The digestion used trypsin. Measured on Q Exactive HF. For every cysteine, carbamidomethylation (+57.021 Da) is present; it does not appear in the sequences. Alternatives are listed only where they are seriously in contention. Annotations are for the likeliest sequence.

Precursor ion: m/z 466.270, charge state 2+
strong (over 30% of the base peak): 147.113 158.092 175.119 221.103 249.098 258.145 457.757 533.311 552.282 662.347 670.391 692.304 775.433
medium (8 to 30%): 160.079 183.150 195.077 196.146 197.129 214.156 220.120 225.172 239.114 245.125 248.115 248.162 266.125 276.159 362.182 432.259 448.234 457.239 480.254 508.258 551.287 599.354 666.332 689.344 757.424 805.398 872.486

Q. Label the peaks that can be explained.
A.
* 158.092 = y1-17
* 175.119 = y1
* 245.125 = y2-17
* 457.757 = precursor-17^2+
* 533.311 = y5
* 599.354 = b5
* 662.347 = y6
* 670.391 = b6
* 757.424 = b7
* 775.433 = y7

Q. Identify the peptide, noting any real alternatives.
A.
#1 RLESLASR, probability 99%